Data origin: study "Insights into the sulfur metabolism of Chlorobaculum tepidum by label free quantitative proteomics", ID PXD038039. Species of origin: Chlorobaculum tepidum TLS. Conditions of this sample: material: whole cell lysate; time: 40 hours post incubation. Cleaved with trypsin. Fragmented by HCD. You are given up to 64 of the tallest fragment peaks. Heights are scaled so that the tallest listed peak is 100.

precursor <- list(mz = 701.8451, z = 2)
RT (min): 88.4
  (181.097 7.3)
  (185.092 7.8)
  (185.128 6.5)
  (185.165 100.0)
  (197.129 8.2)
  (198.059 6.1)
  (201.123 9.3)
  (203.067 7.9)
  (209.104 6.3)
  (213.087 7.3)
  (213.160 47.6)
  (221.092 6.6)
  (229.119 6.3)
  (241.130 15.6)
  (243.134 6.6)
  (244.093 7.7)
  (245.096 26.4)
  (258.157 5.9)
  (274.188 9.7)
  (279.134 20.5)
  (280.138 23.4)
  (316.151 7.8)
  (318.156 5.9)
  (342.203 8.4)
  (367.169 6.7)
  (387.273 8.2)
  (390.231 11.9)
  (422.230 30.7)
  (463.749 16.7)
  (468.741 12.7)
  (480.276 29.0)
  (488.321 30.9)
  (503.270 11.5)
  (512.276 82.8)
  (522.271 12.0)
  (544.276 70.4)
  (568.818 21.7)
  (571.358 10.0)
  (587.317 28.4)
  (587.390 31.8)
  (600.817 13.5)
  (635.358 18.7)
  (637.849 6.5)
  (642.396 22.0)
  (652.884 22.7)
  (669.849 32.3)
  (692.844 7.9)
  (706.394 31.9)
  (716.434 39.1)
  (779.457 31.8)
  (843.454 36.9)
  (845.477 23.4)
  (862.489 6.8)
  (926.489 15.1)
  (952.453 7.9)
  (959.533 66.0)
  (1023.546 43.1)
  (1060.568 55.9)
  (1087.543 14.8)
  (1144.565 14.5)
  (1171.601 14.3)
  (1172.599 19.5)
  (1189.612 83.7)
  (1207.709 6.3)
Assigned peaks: 512.276 = y9-CH4SO++ | 544.276 = y9++ | 1023.546 = y9-CH4SO | 843.454 = y7 | 669.849 = prec-CH4SO++ | 706.394 = y6 | 779.457 = y7-CH4SO | 422.230 = y7++ | 642.396 = y6-CH4SO | 568.818 = y10-CH4SO++ | 635.358 = y5 | 926.489 = y8-CH4SO | 1087.543 = y9 | 600.817 = y10++ | 522.271 = y4 | 390.231 = y7-CH4SO++ | 571.358 = y5-CH4SO | 203.067 = b2 | 692.844 = prec-H2O++ | 316.151 = b3
Sequence: SDIPM[Oxidation]HALSM[Oxidation]LR
Certainty: very strong, 99%
Not ruled out: -
PTMs: oxidation on M5 and oxidation on M10
Source protein: Aconitate hydratase B (acn, Q8KEY9)